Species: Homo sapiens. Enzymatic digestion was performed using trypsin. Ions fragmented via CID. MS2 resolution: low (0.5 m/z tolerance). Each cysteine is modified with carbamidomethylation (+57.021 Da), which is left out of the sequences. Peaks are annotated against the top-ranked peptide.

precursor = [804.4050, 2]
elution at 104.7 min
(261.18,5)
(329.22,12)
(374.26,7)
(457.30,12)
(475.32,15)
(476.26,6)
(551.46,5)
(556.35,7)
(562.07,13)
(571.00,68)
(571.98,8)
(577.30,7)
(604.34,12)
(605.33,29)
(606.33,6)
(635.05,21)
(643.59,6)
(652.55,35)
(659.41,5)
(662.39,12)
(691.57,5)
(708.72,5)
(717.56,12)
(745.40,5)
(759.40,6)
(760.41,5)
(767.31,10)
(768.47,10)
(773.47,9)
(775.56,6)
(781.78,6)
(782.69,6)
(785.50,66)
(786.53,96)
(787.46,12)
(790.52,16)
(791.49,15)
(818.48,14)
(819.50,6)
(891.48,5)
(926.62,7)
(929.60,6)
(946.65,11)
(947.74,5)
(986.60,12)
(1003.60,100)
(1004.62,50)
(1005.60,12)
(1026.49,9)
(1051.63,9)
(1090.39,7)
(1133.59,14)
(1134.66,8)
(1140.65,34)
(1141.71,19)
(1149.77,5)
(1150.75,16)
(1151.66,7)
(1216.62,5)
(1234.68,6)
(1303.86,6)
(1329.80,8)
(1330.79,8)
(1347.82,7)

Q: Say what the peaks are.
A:
261.18 y3 +GGK
374.26 y4 +L
475.32 y5 +T
604.34 y6 +E
717.56 y7 +L
818.48 y8 +T
946.65 y9 +Q
1003.60 y10 +G
1140.65 y11 +H
571.00 y11(2+)
1303.86 y12 +Y
652.55 y12(2+)
605.33 b4
662.39 b5 +G
790.52 b6 +Q
891.48 b7 +T
1133.59 b9 +LE
1234.68 b10 +T
1347.82 b11 +L
457.30 y5-H2O
929.60 y9-NH3
562.07 y11-H2O(2+)
773.47 b6-NH3
1216.62 b10-H2O
1329.80 b11-H2O
577.30 a4
986.60 y10-NH3 or b8-H2O
476.26 y5 13C
606.33 b4 13C
819.50 y8 13C
947.74 y9 13C
1134.66 b9 13C
1141.71 y11 13C

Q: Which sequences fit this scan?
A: (+27.99)-YLYHGQTLETLGGK
ID confidence: good

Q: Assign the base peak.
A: m/z 1003.60, ion y10, the last 10 residues (GQTLETLGGK), charge 1+.

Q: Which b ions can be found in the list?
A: b4, b5, b6, b7, b9, b10 and b11.

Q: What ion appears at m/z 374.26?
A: The peak at m/z 374.26 belongs to y4, i.e. the last 4 residues (LGGK), charge 1+.